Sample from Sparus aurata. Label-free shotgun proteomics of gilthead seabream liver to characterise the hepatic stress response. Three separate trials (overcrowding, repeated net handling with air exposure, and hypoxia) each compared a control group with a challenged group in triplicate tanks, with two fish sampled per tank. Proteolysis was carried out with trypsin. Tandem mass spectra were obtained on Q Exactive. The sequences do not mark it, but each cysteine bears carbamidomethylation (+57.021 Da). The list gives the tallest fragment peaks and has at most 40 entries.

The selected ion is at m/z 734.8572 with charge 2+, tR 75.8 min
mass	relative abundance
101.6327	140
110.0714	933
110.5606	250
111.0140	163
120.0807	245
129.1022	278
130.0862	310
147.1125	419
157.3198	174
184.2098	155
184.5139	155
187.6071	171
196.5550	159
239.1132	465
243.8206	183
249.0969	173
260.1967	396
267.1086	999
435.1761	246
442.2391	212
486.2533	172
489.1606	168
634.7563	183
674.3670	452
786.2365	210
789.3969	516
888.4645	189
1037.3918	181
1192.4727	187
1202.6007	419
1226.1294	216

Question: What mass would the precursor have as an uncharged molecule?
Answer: It comes to 1467.700 Da, via (m/z − 1.00728) × 2.

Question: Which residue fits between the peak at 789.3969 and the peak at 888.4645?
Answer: The interval measures 99.0676 and matches valine (V), residue mass 99.0684.

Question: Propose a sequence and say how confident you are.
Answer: HEWQVN[Deamidated]GLEDLK, probability 98%

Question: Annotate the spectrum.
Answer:
- imm H, 110.0714
- y1-H2O, 129.1022
- y1-NH3, 130.0862
- y1, 147.1125
- a2, 239.1132
- b2-H2O, 249.0969
- y2, 260.1967
- b2, 267.1086
- b3-H2O, 435.1761
- y4-H2O, 486.2533
- y6, 674.3670
- y7, 789.3969
- y8, 888.4645
- y10, 1202.6007

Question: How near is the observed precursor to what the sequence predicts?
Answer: The theoretical value, m/z 734.8570, yields a relative error of +0.3 ppm.

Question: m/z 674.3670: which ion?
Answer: Peak m/z 674.3670 -> y6: the last 6 residues (GLEDLK), charge 1+.